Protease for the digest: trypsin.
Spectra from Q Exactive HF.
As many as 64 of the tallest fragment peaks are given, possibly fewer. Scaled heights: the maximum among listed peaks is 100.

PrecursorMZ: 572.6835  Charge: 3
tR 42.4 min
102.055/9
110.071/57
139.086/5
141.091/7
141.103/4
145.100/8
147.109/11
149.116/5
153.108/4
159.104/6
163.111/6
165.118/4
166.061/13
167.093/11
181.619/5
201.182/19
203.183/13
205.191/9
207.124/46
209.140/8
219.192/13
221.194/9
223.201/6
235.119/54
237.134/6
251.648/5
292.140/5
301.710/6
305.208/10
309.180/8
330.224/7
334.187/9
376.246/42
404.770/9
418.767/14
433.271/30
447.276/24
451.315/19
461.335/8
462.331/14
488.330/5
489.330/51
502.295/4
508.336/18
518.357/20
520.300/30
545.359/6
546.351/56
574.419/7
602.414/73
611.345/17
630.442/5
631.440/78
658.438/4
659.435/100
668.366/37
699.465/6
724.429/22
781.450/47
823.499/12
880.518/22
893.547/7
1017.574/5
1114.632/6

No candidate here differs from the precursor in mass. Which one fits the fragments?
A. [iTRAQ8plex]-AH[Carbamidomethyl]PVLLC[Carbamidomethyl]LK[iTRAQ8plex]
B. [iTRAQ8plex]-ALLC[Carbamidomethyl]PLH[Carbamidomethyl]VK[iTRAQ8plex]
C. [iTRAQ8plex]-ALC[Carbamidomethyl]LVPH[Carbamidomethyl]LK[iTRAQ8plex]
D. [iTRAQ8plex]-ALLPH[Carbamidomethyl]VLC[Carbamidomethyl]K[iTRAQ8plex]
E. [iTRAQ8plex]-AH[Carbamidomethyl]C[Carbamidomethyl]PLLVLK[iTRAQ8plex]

Answer: D
b and y ions that find a matching peak: 3 for A, 5 for B, 3 for C, 12 for D and 2 for E.

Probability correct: 90%
Ions assigned:
- 110.07: imm(H)
- 305.21: whole tag
- 376.25: b1
- 447.28: b5++
- 451.32: y1
- 461.34: a2
- 489.33: b2
- 574.42: a3
- 602.41: b3
- 611.35: y2
- 699.47: b4
- 724.43: y3
- 823.50: y4
- 893.55: b5
- 1017.57: y5
- 1114.63: y6